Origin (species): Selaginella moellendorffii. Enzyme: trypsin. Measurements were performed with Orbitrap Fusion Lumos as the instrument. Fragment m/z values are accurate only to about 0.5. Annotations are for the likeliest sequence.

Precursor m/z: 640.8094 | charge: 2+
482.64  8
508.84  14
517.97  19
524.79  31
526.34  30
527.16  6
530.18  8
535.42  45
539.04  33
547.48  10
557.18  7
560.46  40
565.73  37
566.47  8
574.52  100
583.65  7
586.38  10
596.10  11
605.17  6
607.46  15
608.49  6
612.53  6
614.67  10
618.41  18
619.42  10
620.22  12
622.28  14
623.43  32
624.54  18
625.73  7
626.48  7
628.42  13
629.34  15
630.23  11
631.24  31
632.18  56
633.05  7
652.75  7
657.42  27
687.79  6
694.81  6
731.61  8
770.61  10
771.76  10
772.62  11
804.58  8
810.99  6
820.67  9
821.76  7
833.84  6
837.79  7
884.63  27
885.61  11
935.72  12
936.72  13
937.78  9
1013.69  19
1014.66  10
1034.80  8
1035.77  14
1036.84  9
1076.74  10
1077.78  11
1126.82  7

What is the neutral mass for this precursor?
It is 1279.604 Da, since (m/z − 1.00728) × 2 gives that value.

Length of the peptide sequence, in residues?
It has 12 residues.

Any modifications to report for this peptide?
None.

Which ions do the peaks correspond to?
574.52 (b11 2+), 632.18 (p-H2O 2+), 539.04 (b10 2+), 884.63 (y8), 657.42 (y6), 1013.69 (y9), 607.46 (b6-NH3), 885.61 (y8 isotope), 1076.74 (b10), 770.61 (y7), 1014.66 (y9 isotope), 1126.82 (y10), 608.49 (b6-NH3 isotope), 612.53 (y11 2+)

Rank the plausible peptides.
GPLENLSDHLAD - 99%

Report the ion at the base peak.
At m/z 574.52 the ion is b11 2+, which denotes the first 11 residues (GPLENLSDHLA), charge 2+.

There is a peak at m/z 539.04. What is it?
m/z 539.04 = b10 2+; the first 10 residues (GPLENLSDHL), charge 2+.

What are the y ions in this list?
y6, y7, y8, y9, y10 and y11.